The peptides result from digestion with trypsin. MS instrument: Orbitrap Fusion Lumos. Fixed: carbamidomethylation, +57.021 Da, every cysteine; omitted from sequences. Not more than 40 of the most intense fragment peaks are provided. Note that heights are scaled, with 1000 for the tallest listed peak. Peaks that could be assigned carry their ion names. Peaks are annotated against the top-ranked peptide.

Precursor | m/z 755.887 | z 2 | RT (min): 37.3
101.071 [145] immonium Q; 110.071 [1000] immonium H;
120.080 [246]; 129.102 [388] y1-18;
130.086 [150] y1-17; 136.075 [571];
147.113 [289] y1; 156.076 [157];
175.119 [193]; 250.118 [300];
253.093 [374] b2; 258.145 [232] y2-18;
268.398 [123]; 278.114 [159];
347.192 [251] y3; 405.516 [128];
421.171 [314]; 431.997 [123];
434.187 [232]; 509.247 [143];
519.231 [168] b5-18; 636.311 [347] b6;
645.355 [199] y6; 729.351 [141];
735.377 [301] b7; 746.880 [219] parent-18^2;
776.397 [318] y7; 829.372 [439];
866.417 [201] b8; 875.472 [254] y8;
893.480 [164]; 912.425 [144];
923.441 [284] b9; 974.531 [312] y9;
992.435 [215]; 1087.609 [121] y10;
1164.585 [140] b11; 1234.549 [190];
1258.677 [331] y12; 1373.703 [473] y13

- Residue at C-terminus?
  Lysine (K).

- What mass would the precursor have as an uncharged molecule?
  The value is 1509.759 Da, the product of (m/z − 1.00728) and 2.

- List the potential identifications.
  HN[+0.9840]GNIVVMGLQAEK, 99%

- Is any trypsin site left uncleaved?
  There are none.

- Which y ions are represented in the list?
  y1, y3, y6, y7, y8, y9, y10, y12 and y13.

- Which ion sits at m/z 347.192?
  m/z 347.192, ion y3, the last 3 residues (AEK), charge 1+.

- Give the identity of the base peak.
  Identity of m/z 110.071: immonium H - the immonium ion of histidine.